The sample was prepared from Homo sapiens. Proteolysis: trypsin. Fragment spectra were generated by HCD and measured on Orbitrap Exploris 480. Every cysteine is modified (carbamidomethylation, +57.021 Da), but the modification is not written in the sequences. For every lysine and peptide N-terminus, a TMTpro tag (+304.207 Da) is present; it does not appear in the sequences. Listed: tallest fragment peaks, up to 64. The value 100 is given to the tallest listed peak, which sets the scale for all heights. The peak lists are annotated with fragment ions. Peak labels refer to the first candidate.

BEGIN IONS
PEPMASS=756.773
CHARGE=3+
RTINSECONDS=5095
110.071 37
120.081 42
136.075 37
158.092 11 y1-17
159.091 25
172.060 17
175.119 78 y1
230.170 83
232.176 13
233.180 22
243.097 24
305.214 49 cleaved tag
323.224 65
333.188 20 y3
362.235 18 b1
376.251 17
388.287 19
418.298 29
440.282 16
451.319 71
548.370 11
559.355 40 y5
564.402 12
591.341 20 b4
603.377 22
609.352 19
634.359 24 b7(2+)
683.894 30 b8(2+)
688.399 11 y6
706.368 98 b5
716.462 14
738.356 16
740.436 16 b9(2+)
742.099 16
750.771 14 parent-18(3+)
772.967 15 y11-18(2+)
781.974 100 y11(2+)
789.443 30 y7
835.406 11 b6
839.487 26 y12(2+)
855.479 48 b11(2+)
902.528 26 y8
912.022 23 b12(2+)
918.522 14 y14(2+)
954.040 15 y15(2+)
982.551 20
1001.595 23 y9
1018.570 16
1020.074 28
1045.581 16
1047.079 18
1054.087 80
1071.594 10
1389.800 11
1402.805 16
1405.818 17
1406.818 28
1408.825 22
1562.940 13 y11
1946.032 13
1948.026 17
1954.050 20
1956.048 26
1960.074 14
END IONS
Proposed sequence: GAGTN[Deamidated]EKVLTEIIASR (confidence 0.99)
Modifications: deamidation on N5
Elemental formula: C86[13C]14H172N22[15N]4O32
Share of listed intensity explained: 44%
Bonds covered: 13 of 15
Taxon: Homo sapiens
Order taken from the database: G3-T4, A14-S15